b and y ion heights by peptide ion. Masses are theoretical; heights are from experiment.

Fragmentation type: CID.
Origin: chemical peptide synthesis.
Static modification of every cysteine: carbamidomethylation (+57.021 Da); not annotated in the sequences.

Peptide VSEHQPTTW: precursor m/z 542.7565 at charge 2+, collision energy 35
187.108 (600)[b2]  205.097 (4399)[y1]  306.145 (4399)[y2]  316.150 (200)[b3]  385.185 (100)[y6²⁺]
407.193 (200)[y3]  440.712 (1200)[b8²⁺]  449.706 (1100)[y7²⁺]  453.209 (800)[b4]  493.222 (300)[y8²⁺]
504.245 (2800)[y4]  581.268 (3101)[b5]  632.304 (500)[y5]  678.321 (400)[b6]  769.363 (400)[y6]
779.368 (4900)[b7]  880.416 (10000)[b8]  898.405 (1899)[y7]

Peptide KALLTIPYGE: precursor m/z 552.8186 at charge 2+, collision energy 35
205.082 (500)[y2]  313.223 (300)[b3]  368.145 (200)[y3]  426.307 (1500)[b4]  465.198 (10000)[y4]
479.292 (600)[b9²⁺]  527.355 (3101)[b5]  578.282 (3601)[y5]  640.439 (8901)[b6]  679.330 (1000)[y6]
737.492 (200)[b7]  792.414 (500)[y7]  900.555 (1801)[b8]  905.498 (100)[y8]  957.577 (700)[b9]

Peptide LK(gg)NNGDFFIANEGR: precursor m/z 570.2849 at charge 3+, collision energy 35
232.140 (400)[y2]  321.172 (200)[b5²⁺]  330.177 (1300)[y6²⁺]  356.229 (400)[b2]  361.183 (500)[y3]
378.685 (200)[b6²⁺]  403.711 (1600)[y7²⁺]  452.220 (800)[b7²⁺]  470.272 (600)[b3]  475.226 (3601)[y4]
477.246 (1200)[y8²⁺]  525.754 (4199)[b8²⁺]  534.759 (100)[y9²⁺]  546.263 (10000)[y5]  582.296 (2000)[b9²⁺]
584.315 (100)[b4]  617.814 (3401)[b10²⁺]  641.337 (200)[b5]  659.347 (5298)[y6]  674.836 (600)[b11²⁺]
677.313 (100)[y12²⁺]  739.357 (800)[b12²⁺]  756.363 (1000)[b6]  767.868 (200)[b13²⁺]  806.416 (1100)[y7]
903.432 (1200)[b7]  953.484 (100)[y8]  1050.500 (1100)[b8]

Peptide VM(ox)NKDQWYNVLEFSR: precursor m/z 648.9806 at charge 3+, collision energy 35
245.128 (900)[b4²⁺]  247.111 (600)[b2]  262.151 (1100)[y2]  269.635 (200)[y4²⁺]  302.642 (300)[b5²⁺]
326.177 (500)[y5²⁺]  361.154 (200)[b3]  366.671 (100)[b6²⁺]  375.711 (800)[y6²⁺]  409.219 (5801)[y3]
432.732 (700)[y7²⁺]  459.711 (1500)[b7²⁺]  489.249 (600)[b4]  514.264 (2200)[y8²⁺]  538.262 (10000)[y4]
541.242 (4299)[b8²⁺]  598.264 (6499)[b9²⁺]  604.276 (1700)[b5]  607.304 (2200)[y9²⁺]  651.346 (400)[y5]
671.333 (1100)[y10²⁺]  704.340 (4500)[b11²⁺]  732.334 (1801)[b6]  750.414 (4900)[y6]  768.861 (2100)[b12²⁺]
792.894 (700)[y12²⁺]  842.395 (1600)[b13²⁺]  849.915 (4900)[y13²⁺]  864.457 (7402)[y7]  885.911 (500)[b14²⁺]
918.414 (2100)[b7]  923.433 (800)[y14²⁺]  1027.521 (1600)[y8]  1081.477 (1000)[b8]  1195.520 (300)[b9]
1213.600 (100)[y9]  1294.589 (200)[b10]

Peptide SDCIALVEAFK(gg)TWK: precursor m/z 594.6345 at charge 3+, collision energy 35
203.066 (1000)[b2]  333.192 (600)[y2]  338.692 (500)[y4²⁺]  363.097 (1500)[b3]  412.227 (600)[y5²⁺]
434.240 (1700)[y3]  447.745 (700)[y6²⁺]  476.181 (600)[b4]  512.267 (1100)[y7²⁺]  547.218 (600)[b5]
561.801 (1700)[y8²⁺]  618.343 (1400)[y9²⁺]  653.861 (10000)[y10²⁺]  660.302 (900)[b6]  674.832 (300)[b11²⁺]
676.378 (1400)[y4]  710.403 (6099)[y11²⁺]  725.356 (100)[b12²⁺]  759.371 (800)[b7]  790.419 (8501)[y12²⁺]
818.395 (100)[b13²⁺]  823.446 (1300)[y5]  847.932 (1400)[y13²⁺]  888.413 (500)[b8]  894.483 (1000)[y6]
959.450 (400)[b9]  1023.526 (900)[y7]  1122.594 (300)[y8]

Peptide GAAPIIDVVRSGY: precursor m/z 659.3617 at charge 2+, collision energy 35
326.135 (500)[y3]  410.240 (400)[b5]  482.236 (1600)[y4]  496.798 (200)[b10²⁺]  523.324 (900)[b6]
540.314 (200)[b11²⁺]  559.814 (10000)[y10²⁺]  568.825 (1200)[b12²⁺]  581.304 (1000)[y5]  595.332 (1100)[y11²⁺]
638.351 (300)[b7]  680.373 (500)[y6]  737.419 (700)[b8]  795.400 (1600)[y7]  836.488 (1200)[b9]
908.484 (1200)[y8]  992.589 (1400)[b10]  1021.568 (200)[y9]  1079.621 (200)[b11]  1118.620 (700)[y10]
1136.642 (200)[b12]

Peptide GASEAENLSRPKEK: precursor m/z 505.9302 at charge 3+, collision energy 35
216.098 (300)[b3]  345.140 (100)[b4]  372.722 (200)[y6²⁺]  416.178 (100)[b5]  429.264 (100)[y7²⁺]
486.285 (500)[y8²⁺]  501.303 (200)[y4]  550.807 (1100)[y9²⁺]  586.325 (5400)[y10²⁺]  650.846 (3201)[y11²⁺]
685.339 (1200)[b13²⁺]  694.362 (10000)[y12²⁺]